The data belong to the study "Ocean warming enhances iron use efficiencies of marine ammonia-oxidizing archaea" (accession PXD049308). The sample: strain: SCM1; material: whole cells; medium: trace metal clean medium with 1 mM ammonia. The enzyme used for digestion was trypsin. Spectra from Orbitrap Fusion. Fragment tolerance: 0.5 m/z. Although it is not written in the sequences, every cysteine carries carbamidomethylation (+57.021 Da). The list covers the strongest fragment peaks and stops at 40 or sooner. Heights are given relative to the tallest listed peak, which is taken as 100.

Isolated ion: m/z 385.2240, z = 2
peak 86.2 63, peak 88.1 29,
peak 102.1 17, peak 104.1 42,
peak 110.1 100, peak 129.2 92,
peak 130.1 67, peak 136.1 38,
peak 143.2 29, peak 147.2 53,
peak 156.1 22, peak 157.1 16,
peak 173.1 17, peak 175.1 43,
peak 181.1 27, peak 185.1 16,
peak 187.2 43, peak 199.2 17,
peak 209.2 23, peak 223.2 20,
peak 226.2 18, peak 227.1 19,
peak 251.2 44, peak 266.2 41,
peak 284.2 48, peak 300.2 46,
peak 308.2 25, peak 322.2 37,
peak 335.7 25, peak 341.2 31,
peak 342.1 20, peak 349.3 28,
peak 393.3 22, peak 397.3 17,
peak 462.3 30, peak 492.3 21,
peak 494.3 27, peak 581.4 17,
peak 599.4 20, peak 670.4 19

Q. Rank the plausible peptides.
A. VAHLAMK (confident)

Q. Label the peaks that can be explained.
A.
Imm-H: 110.1
y1-H2O: 129.2
Imm-L/I: 86.2
y1: 147.2
y5++: 300.2
Imm-M: 104.1
y4: 462.3
a2: 143.2
y3: 349.3
y6++: 335.7
b3: 308.2
b5: 492.3
y5: 599.4
y6: 670.4